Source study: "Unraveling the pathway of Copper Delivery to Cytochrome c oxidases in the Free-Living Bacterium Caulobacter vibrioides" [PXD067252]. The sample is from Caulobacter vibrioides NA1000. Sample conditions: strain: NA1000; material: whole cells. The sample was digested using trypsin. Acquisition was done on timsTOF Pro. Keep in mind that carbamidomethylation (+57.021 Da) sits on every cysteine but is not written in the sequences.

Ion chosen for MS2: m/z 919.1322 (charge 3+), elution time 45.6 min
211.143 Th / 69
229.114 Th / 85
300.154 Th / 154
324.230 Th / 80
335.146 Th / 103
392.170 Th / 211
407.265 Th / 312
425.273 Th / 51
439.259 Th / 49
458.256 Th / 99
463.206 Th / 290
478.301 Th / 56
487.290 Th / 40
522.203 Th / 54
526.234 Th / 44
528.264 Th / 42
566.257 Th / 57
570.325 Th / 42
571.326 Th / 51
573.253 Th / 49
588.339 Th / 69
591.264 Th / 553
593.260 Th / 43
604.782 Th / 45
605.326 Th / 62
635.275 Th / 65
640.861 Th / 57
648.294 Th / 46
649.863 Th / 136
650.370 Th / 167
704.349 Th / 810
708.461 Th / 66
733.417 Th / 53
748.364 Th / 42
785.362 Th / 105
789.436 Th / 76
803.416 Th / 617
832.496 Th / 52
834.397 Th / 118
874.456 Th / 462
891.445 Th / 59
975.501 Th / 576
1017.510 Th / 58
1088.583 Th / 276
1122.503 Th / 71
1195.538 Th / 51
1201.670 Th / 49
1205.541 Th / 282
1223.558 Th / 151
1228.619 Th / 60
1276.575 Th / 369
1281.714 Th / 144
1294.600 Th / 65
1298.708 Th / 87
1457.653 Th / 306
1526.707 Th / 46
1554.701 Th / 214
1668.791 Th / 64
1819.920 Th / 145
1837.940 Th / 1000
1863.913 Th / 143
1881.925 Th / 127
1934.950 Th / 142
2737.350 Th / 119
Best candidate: DLAVEEGAHEATAYPLLTAVIQAGCR, 99%
Formula: C119H191N33O40S
Calculated mass: 2754.3647 Da
Error: +3.7 ppm
Intensity explained: 70%
Bonds covered: 18 of 25
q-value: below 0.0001
Labelled peaks:
| m/z | ion |
|---|---|
| 704.349 | y6 |
| 803.416 | y7 |
| 975.501 | y9 |
| 591.264 | y5 |
| 874.456 | y8 |
| 1276.575 | b13-18 |
| 1457.653 | b14 |
| 463.206 | y4 |
| 1205.541 | b12-18 |
| 1088.583 | y10 |
| 1554.701 | b15 |
| 392.170 | y3 |
| 650.370 | y12^2+ isotope |
| 300.154 | b3 |
| 1223.558 | b12 |
| 1863.913 | b18-18 |
| 1934.950 | b19-18 |
| 649.863 | y12^2+ |
| 1881.925 | b18 |
| 834.397 | b16^2+ |
| 785.362 | b8 |
| 335.146 | y2 |
| 1298.708 | y12 |
| 229.114 | b2 |
| 324.230 | PLL internal |
| 1122.503 | b11 |
| 211.143 | PL internal |
| 1228.619 | y23^2+ |
| 1017.510 | b20-18^2+ |
| 640.861 | y12-18^2+ |
| 425.273 | PLLT internal |
| 1201.670 | y11 |
| 1526.707 | a15 |
| 526.234 | b10^2+ |
| 528.264 | b5 |
| 487.290 | YPLL internal |
Likely co-fragmented peptide: EMFNILEEVKFPVDK/2 at m/z 919.47, with y4 458.256, b4 522.203, y5 605.326, y6 733.417, b6 748.364